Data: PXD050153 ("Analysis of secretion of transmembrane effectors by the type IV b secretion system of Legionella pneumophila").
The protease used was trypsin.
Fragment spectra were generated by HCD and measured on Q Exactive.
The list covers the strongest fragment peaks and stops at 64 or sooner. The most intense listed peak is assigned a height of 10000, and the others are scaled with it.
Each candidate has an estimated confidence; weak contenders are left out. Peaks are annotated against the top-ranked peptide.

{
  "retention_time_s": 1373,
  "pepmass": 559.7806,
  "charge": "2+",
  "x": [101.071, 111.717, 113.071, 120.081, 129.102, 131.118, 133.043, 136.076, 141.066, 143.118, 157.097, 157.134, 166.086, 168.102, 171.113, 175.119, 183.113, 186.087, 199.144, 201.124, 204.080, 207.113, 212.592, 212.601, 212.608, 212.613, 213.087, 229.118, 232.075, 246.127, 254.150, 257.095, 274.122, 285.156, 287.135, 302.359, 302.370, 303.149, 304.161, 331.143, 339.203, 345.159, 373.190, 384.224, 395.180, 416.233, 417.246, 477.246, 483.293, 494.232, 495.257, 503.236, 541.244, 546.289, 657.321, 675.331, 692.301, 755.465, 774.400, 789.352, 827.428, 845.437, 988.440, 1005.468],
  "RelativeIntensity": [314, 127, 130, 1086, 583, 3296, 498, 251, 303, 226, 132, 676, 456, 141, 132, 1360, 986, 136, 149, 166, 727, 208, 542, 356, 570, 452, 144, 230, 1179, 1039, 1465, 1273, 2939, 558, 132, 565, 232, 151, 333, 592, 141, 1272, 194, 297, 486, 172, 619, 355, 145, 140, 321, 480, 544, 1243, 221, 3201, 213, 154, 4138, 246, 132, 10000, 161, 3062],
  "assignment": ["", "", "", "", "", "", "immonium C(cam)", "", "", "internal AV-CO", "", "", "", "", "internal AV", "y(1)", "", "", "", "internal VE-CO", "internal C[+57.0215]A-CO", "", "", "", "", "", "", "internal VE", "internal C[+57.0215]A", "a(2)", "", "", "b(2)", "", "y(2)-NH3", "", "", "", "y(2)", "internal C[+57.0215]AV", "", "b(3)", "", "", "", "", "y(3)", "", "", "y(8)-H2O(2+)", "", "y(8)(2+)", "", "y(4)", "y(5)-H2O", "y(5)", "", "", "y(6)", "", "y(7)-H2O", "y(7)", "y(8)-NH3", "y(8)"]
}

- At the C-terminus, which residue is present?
  Arginine, symbol R.

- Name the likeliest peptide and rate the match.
  IC[+57.0215]AVEELER (confidence 0.99)

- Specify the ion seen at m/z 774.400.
  Peak m/z 774.400 -> y(6): the last 6 residues (VEELER), charge 1+.

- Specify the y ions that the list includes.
  y1, y2, y3, y4, y5, y6, y7 and y8.